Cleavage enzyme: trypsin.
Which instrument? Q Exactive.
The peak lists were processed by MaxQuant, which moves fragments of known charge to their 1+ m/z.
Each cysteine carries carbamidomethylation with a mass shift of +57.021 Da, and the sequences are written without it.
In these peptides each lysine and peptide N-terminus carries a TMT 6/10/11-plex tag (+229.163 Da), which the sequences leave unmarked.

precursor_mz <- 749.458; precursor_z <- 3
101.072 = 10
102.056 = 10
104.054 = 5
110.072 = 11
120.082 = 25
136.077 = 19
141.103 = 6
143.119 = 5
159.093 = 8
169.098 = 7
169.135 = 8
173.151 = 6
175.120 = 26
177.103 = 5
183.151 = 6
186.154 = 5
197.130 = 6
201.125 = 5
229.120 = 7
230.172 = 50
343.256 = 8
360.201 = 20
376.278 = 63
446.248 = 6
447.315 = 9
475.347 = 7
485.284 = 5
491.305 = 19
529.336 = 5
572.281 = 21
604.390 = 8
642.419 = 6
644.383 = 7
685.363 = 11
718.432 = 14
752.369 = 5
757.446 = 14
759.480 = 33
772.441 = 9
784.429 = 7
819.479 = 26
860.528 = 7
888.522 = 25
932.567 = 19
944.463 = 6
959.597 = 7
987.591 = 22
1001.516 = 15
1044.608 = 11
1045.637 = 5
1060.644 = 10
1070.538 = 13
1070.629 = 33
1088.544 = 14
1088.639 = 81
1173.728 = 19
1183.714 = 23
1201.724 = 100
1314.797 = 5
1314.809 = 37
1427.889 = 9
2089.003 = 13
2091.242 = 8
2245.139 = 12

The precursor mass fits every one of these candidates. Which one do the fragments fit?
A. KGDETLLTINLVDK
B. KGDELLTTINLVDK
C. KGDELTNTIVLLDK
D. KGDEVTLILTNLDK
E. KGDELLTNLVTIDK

(D)
The number of matched b and y ions is 4 for A, 4 for B, 5 for C, 13 for D and 5 for E.

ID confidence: secure
Matched peaks: 1201.724 = b(7)+, 1088.639 = b(6)+, 376.278 = y(1)+, 230.172 = tag ion, 1314.809 = b(8)+, 759.480 = b(3)+, 1070.629 = b(6)-H2O+, 819.479 = y(5)+, 888.522 = b(4)+, 1183.714 = b(7)-H2O+, 987.591 = b(5)+, 1173.728 = a(7)+, 932.567 = y(6)+, 491.305 = y(2)+, 718.432 = y(4)+, 1060.644 = a(6)+, 102.056 = imm E, 1427.889 = b(9)+, 604.390 = y(3)+, 860.528 = a(4)+, 229.120 = internal-EV, 959.597 = a(5)+, 201.125 = internal-VT